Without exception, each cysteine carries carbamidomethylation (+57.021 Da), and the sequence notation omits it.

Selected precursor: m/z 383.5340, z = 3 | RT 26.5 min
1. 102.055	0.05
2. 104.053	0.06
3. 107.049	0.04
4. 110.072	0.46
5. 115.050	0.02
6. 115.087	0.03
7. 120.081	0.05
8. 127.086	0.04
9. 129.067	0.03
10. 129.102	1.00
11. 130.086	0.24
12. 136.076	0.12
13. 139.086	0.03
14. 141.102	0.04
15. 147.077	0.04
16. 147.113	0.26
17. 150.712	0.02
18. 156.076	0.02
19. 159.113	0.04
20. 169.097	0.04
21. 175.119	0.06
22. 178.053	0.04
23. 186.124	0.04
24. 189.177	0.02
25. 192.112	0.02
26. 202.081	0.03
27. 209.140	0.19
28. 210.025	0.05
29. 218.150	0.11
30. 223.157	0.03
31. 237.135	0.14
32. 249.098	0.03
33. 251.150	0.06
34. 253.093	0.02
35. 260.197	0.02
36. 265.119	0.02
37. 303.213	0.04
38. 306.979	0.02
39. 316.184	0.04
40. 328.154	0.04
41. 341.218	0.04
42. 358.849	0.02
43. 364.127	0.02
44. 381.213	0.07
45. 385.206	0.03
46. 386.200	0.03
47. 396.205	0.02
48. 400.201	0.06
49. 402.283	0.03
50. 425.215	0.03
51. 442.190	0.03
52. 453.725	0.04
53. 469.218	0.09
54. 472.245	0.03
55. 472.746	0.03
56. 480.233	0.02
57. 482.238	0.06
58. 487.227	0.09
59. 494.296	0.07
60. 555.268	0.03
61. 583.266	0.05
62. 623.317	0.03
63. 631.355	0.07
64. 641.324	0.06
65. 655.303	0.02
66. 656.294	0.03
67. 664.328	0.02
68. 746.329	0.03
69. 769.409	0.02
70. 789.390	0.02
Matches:
- GKGGSMHLYAK, 0.99
Calculated mass: 1147.5808 Da | Mass error: -0.6 ppm | Share of listed intensity explained: 57% | Bonds covered: 8 of 10 | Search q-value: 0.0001 | Measured neutral mass: 1147.580 Da
What each peak is: y1-H2O = 129.102 | imm H = 110.072 | y1 = 147.113 | y1-NH3 = 130.086 | imm Y = 136.076 | y2 = 218.150 | y3 = 381.213 | y4 = 494.296 | y5 = 631.355 | y9(2+) = 482.238 | imm M = 104.053 | y8(2+) = 453.725 | b2 = 186.124 | y5(2+) = 316.184 | b2-NH3 = 169.097 | b7(2+) = 328.154 | y7(2+) = 425.215 | int. GGS = 202.081 | b7 = 655.303

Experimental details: enzyme=trypsin. Setup: Q Exactive, HCD.